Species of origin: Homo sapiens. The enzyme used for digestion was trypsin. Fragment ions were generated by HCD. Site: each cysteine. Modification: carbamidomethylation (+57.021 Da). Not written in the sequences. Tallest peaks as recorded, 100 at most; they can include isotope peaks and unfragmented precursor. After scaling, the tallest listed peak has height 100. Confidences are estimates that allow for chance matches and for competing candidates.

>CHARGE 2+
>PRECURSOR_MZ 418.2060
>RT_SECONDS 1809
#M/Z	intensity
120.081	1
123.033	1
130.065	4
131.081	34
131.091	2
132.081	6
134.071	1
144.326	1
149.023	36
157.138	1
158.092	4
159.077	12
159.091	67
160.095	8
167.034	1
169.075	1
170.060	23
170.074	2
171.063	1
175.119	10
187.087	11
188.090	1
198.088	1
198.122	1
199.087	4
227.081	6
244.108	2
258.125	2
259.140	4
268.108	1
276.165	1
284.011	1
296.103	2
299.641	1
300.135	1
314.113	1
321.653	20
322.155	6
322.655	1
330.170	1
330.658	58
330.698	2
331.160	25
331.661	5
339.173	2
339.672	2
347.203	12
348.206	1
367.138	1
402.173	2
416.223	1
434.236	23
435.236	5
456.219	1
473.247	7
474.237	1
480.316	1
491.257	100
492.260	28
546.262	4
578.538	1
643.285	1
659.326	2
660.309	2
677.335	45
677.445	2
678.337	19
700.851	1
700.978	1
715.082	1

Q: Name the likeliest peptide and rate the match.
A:
1. SAWGSATR (confidence 99%)

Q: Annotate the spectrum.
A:
ion	m/z
y1	175.119
y2	276.165
y3	347.203
y4	434.236
y5	491.257
y6	677.335
y6++	339.173
b2	159.077
b4	402.173
y1-NH3	158.092
y2-NH3	259.140
y4-H2O	416.223
y5-H2O	473.247
y5-NH3	474.237
y6-H2O	659.326
y6-NH3	660.309
y6-H2O++	330.170
y6-NH3++	330.658
b7-H2O	643.285
a2	131.081
int. WG	244.108
int. AW	258.125
W immonium	159.091
W immonium 13C	160.095
y6-NH3++ 13C	331.160
y6-NH3++ 13C2	331.661
y3 13C	348.206
y4 13C	435.236
y5 13C	492.260
y6 13C	678.337

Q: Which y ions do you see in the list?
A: y1, y2, y3, y4, y5 and y6.

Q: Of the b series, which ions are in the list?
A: b2 and b4.

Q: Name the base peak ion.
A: Assignment for m/z 491.257: y5, i.e. the last 5 residues (GSATR), charge 1+.